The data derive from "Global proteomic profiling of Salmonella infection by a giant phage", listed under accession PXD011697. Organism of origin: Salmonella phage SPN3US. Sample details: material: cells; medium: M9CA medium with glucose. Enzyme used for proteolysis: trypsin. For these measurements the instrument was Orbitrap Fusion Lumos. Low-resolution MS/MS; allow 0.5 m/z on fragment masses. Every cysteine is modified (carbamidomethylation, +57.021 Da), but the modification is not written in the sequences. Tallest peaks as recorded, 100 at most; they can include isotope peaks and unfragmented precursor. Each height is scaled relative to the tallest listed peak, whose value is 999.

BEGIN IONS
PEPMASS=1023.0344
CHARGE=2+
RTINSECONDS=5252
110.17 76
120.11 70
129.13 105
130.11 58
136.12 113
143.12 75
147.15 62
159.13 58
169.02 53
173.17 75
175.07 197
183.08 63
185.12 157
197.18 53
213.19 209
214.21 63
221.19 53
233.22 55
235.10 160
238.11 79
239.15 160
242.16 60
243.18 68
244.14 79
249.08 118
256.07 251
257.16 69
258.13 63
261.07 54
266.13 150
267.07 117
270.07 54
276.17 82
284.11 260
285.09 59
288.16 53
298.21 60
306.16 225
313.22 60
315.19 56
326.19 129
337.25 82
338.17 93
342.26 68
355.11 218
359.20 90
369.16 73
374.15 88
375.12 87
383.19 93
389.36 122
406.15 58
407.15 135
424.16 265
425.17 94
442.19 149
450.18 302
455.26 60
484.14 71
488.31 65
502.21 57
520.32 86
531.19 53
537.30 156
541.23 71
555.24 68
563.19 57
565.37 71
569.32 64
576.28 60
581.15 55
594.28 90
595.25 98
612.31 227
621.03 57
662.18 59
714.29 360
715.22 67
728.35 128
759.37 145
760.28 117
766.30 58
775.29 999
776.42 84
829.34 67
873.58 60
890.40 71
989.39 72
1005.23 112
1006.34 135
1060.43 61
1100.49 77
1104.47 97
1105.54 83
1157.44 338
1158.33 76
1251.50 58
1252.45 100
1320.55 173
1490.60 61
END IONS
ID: [Acetyl]-QIASLGIYPAVDPLDSTSR (0.80)
Observed mass: 2044.054 Da
Peak identities: 175.07 [y1 +R] | 450.18 [y4 +STS] | 775.29 [y7 +PLD] | 890.40 [y8 +D] | 989.39 [y9 +V] | 1060.43 [y10 +A] | 1157.44 [y11 +P] | 1320.55 [y12 +Y] | 284.11 [b2 +[Acetyl]-QI] | 355.11 [b3 +A] | 442.19 [b4 +S] | 555.24 [b5 +L] | 612.31 [b6 +G] | 244.14 [y2-H2O] | 266.13 [b2-H2O] | 337.25 [b3-H2O] | 338.17 [b3-NH3] | 424.16 [b4-H2O] | 537.30 [b5-H2O] | 594.28 [b6-H2O] | 595.25 [b6-NH3] | 143.12 [a1] | 256.07 [a2] | 136.12 [immonium Y] | 776.42 [y7 iso1] | 1158.33 [y11 iso1]